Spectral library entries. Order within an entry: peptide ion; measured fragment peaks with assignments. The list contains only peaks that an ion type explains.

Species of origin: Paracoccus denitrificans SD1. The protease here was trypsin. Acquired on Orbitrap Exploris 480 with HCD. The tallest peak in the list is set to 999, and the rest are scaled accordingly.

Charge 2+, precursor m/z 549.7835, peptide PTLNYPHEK
84.045	260	imm E-H2O
84.081	367	imm K-NH3
86.097	999	imm L/I
102.055	222	imm E
110.072	486	imm H
129.102	791	y1-H2O
130.086	190	y1-NH3
136.076	613	imm Y
147.112	326	y1
171.113	867	a2
181.097	418	b2-H2O
187.144	91	internal TL-CO
199.108	734	b2
215.139	57	internal TL
228.134	49	internal LN
235.119	242	internal PH
258.145	108	y2-H2O
267.109	88	internal HE
276.156	83	y2
294.181	91	b3-H2O
329.180	68	internal TLN
412.211	61	b7++
413.213	255	y3
426.240	188	b4
476.727	80	b8++
492.251	82	y4-H2O
510.266	894	y4
540.779	75	prec-H2O++
589.298	73	b5
673.330	277	y5
787.377	336	y6
900.458	598	y7
1001.505	522	y8
Chance of being right: 99%

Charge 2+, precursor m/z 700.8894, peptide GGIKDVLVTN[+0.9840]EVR
102.055	19	imm E
175.119	234	y1
200.139	22	a3
201.123	51	internal VT
215.104	24	internal DV
228.133	57	b3
242.186	99	internal IK
244.128	79	internal KD
257.160	24	y2-NH3
274.187	312	y2
299.207	20	internal GIK
328.188	24	internal DVL
338.217	21	b4-H2O
343.197	74	internal KDV
356.229	72	b4
385.218	19	y3-H2O
403.229	498	y3
453.246	102	b5-H2O
456.281	76	internal IKDV
471.256	374	b5
501.232	20	y4-NH3
518.257	284	y4
542.329	128	a6
552.315	22	b6-H2O
570.324	395	b6
587.328	542	y10++
602.278	43	y5-NH3
619.303	512	y5
643.872	41	y11++
644.369	43	y11++ isotope
655.415	24	a7
672.377	22	y12++
683.409	178	b7
718.372	618	y6
782.474	139	b8
831.456	870	y7
930.524	533	y8
998.552	59	b10
1028.524	24	y9-NH3
1045.552	999	y9
1173.646	174	y10
Chance of being right: 99%